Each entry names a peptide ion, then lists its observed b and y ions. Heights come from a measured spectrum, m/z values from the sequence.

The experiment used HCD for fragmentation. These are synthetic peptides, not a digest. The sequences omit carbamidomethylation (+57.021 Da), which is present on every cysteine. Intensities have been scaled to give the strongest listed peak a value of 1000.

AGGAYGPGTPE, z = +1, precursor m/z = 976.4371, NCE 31
#1 186.087 / 60 (b3)
#2 245.113 / 1000 (y2)
#3 257.124 / 90 (b4)
#4 346.161 / 80 (y3)
#5 420.188 / 110 (b5)
#6 477.209 / 110 (b6)
#7 500.235 / 670 (y5)
#8 557.257 / 310 (y6)
#9 631.283 / 90 (b8)
#10 720.320 / 90 (y7)
#11 732.331 / 320 (b9)

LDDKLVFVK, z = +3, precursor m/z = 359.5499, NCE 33
#1 147.113 / 1000 (y1)
#2 197.128 / 30 (y3²⁺)
#3 229.118 / 100 (b2)
#4 246.181 / 510 (y2)
#5 344.145 / 20 (b3)
#6 367.252 / 80 (y6²⁺)
#7 393.250 / 460 (y3)
#8 424.766 / 100 (y7²⁺)
#9 472.240 / 340 (b4)
#10 482.279 / 70 (y8²⁺)
#11 492.318 / 340 (y4)
#12 585.324 / 110 (b5)
#13 605.402 / 380 (y5)
#14 684.393 / 20 (b6)
#15 733.497 / 80 (y6)

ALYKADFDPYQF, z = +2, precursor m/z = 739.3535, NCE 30
#1 166.086 / 100 (y1)
#2 185.128 / 120 (b2)
#3 294.145 / 250 (y2)
#4 462.727 / 60 (b8²⁺)
#5 511.253 / 140 (b9²⁺)
#6 547.324 / 100 (b5)
#7 554.261 / 80 (y4)
#8 662.351 / 100 (b6)
#9 809.419 / 130 (b7)
#10 924.446 / 1000 (b8)
#11 1021.499 / 90 (b9)
#12 1184.562 / 290 (b10)

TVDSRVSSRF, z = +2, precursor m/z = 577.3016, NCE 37
#1 166.086 / 47 (y1)
#2 201.123 / 109 (b2)
#3 316.150 / 31 (b3)
#4 322.187 / 16 (y2)
#5 419.730 / 1000 (y7²⁺)
#6 477.244 / 47 (y8²⁺)
#7 494.762 / 156 (b9²⁺)
#8 496.251 / 109 (y4)
#9 526.778 / 31 (y9²⁺)
#10 559.283 / 31 (b5)
#11 595.320 / 141 (y5)
#12 745.384 / 16 (b7)
#13 832.416 / 47 (b8)

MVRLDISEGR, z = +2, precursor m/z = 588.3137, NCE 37
#1 175.119 / 979 (y1)
#2 231.116 / 430 (b2)
#3 232.140 / 914 (y2)
#4 308.168 / 129 (b5²⁺)
#5 387.217 / 237 (b3)
#6 448.215 / 226 (y4)
#7 473.259 / 86 (y8²⁺)
#8 561.299 / 893 (y5)
#9 615.328 / 1000 (b5)
#10 676.326 / 419 (y6)
#11 728.412 / 226 (b6)
#12 789.410 / 581 (y7)
#13 815.444 / 215 (b7)
#14 944.487 / 548 (b8)
#15 1001.508 / 237 (b9)

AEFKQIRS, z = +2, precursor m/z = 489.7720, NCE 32
#1 201.087 / 470 (b2)
#2 262.151 / 120 (y2)
#3 316.198 / 180 (y5²⁺)
#4 348.155 / 30 (b3)
#5 375.235 / 210 (y3)
#6 389.732 / 700 (y6²⁺)
#7 437.251 / 60 (b7²⁺)
#8 454.253 / 90 (y7²⁺)
#9 503.294 / 1000 (y4)
#10 604.309 / 50 (b5)
#11 631.389 / 660 (y5)
#12 778.457 / 790 (y6)
#13 907.500 / 50 (y7)

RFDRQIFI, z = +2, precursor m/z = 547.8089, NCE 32
#1 132.102 / 455 (y1)
#2 279.170 / 909 (y2)
#3 288.156 / 364 (b4²⁺)
#4 304.177 / 182 (b2)
#5 352.185 / 545 (b5²⁺)
#6 408.727 / 545 (b6²⁺)
#7 419.204 / 1000 (b3)
#8 482.262 / 636 (b7²⁺)
#9 575.305 / 273 (b4)
#10 676.414 / 909 (y5)
#11 791.441 / 182 (y6)
#12 938.509 / 455 (y7)

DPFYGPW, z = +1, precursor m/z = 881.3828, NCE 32
#1 205.097 / 60 (y1)
#2 213.087 / 230 (b2)
#3 302.150 / 1000 (y2)
#4 359.171 / 320 (y3)
#5 360.155 / 630 (b3)
#6 522.235 / 50 (y4)
#7 523.219 / 80 (b4)
#8 580.240 / 190 (b5)

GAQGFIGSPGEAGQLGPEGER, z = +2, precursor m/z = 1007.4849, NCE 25
#1 175.119 / 40 (y1)
#2 257.124 / 40 (b3)
#3 314.146 / 60 (b4)
#4 361.183 / 80 (y3)
#5 461.214 / 230 (b5)
#6 574.298 / 230 (b6)
#7 587.278 / 110 (y5)
#8 631.320 / 60 (b7)
#9 644.300 / 290 (y6)
#10 648.813 / 60 (y13²⁺)
#11 692.329 / 30 (y14²⁺)
#12 718.352 / 260 (b8)
#13 720.839 / 20 (y15²⁺)
#14 757.384 / 110 (y7)
#15 777.381 / 80 (y16²⁺)
#16 850.916 / 60 (y17²⁺)
#17 879.426 / 90 (y18²⁺)
#18 885.442 / 30 (y8)
#19 942.464 / 140 (y9)
#20 943.456 / 140 (y19²⁺)
#21 1001.469 / 60 (b11)
#22 1013.501 / 150 (y10)
#23 1072.506 / 50 (b12)
#24 1129.527 / 20 (b13)
#25 1142.544 / 30 (y11)
#26 1199.565 / 50 (y12)
#27 1257.586 / 40 (b14)
#28 1296.618 / 1000 (y13)
#29 1370.670 / 90 (b15)
#30 1383.650 / 230 (y14)
#31 1427.691 / 40 (b16)
#32 1440.671 / 850 (y15)
#33 1553.755 / 280 (y16)
#34 1653.787 / 20 (b18)
#35 1700.824 / 20 (y17)
#36 1757.845 / 30 (y18)
#37 1839.851 / 20 (b20)

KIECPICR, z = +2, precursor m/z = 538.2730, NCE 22
#1 175.119 / 70 (y1)
#2 242.186 / 200 (b2)
#3 353.162 / 40 (y5²⁺)
#4 371.229 / 180 (b3)
#5 417.683 / 50 (y6²⁺)
#6 474.225 / 80 (y7²⁺)
#7 531.260 / 90 (b4)
#8 545.286 / 260 (y4)
#9 705.317 / 400 (y5)
#10 741.396 / 40 (b6)
#11 834.360 / 1000 (y6)
#12 901.427 / 50 (b7)
#13 947.444 / 700 (y7)

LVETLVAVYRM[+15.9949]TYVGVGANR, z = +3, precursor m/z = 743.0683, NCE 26
#1 175.119 / 44 (y1)
#2 213.160 / 400 (b2)
#3 342.202 / 156 (b3)
#4 417.220 / 89 (y4)
#5 443.250 / 133 (b4)
#6 556.334 / 111 (b5)
#7 573.310 / 311 (y6)
#8 620.317 / 44 (y11²⁺)
#9 655.403 / 44 (b6)
#10 672.379 / 267 (y7)
#11 701.848 / 244 (y12²⁺)
#12 751.383 / 222 (y13²⁺)
#13 786.901 / 689 (y14²⁺)
#14 827.947 / 89 (b14²⁺)
#15 835.442 / 44 (y8)
#16 836.435 / 822 (y15²⁺)
#17 892.977 / 244 (y16²⁺)
#18 943.501 / 422 (y17²⁺)
#19 1008.023 / 1000 (y18²⁺)
#20 1057.557 / 156 (y19²⁺)